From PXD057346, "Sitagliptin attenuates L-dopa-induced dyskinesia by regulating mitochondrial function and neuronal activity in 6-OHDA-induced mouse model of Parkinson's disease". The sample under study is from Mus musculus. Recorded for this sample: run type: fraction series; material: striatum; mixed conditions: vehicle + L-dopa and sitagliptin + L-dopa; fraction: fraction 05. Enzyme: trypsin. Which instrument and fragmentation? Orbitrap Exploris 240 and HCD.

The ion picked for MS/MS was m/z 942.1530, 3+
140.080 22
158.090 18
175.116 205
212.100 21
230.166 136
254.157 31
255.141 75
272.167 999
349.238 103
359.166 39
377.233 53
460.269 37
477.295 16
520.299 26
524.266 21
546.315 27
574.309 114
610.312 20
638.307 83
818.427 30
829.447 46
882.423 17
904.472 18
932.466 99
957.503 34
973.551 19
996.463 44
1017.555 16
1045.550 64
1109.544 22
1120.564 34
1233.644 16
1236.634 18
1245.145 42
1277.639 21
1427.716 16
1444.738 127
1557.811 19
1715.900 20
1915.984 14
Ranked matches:
- [TMT6plex]-FM[Oxidation]NPFNLPNLYQK[TMT6plex]LENDPR, 0.99
Modified residues: a TMT 6/10/11-plex tag on the N-terminus, oxidation on M2 and a TMT 6/10/11-plex tag on K13 | Chemical formula: C123[13C]8H200N30[15N]2O35S | Error: -14.6 ppm | Species: Mus musculus | Measured neutral mass: 2823.437 Da | Order taken from the database: P8-D17
Fragment ions:
272.17: y2
175.12: y1
230.17: intact tag
574.31: b3-CH4SO
349.24: a1
932.47: b6-CH4SO
638.31: b3
255.14: y2-NH3
1045.55: y15++
377.23: b1
996.46: b6
359.17: NPF internal
460.27: b2-CH4SO
254.16: y2-H2O
818.43: b5-CH4SO
1109.54: b7
212.10: NP internal
524.27: b2
610.31: a3
1715.90: y12
973.55: PNLYQK[TMT6plex] internal
158.09: y1-NH3
882.42: b5